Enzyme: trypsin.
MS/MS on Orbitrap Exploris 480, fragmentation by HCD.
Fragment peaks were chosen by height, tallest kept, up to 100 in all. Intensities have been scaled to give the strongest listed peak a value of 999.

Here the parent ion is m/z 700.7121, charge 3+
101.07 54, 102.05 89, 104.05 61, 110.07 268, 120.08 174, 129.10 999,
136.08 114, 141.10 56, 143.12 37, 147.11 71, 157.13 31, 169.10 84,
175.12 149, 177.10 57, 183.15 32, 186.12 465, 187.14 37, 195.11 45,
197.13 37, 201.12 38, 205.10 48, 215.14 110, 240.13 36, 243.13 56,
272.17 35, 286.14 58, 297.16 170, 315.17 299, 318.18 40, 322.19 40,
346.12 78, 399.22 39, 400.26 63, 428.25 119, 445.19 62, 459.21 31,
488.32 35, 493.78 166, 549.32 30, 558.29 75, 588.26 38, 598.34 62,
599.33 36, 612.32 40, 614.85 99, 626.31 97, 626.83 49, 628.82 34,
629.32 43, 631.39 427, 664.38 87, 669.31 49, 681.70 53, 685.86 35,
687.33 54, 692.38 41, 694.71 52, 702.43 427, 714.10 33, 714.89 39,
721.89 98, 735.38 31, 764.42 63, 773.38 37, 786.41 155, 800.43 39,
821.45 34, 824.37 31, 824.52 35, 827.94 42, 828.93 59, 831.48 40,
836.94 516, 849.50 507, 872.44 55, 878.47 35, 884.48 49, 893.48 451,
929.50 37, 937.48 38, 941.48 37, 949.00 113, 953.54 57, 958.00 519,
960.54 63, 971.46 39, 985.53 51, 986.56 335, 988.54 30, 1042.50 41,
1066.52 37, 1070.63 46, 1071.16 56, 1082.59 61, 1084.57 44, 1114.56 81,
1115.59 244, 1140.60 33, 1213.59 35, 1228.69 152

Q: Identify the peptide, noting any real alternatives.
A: GKEITEDVLEHFAPVIFR
Reliability: 0.99
Other possibilities: none

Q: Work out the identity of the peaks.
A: y(16)(2+) 958.00, y(14)(2+) 836.94, y(7) 849.50, b(2) 186.12, y(15)(2+) 893.48, y(5) 631.39, y(6) 702.43, y(8) 986.56, b(3) 315.17, immonium H 110.07, y(9) 1115.59, immonium F 120.08, b(3)-18 297.16, y(8)(2+) 493.78, y(13)(2+) 786.41, y(10) 1228.69, y(1) 175.12, b(4) 428.25, y(16)-18(2+) 949.00, int(IT) 215.14, y(10)(2+) 614.85, y(12)(2+) 721.89, b(11)(2+) 626.31, immonium E 102.05, y(11)(2+) 664.38, b(2)-17 169.10, b(10) 1114.56, int(TED) 346.12, a(4) 400.26, int(TEDV) 445.19, int(EI) 243.13, b(8) 872.44, y(17)(3+) 681.70, precursor-18(3+) 694.71, b(9) 985.53, y(15)-18(2+) 884.48, y(14)-18(2+) 827.94, y(2) 322.19, int(PV) 197.13, int(IT-28) 187.14, b(13)(2+) 735.38, int(ITED) 459.21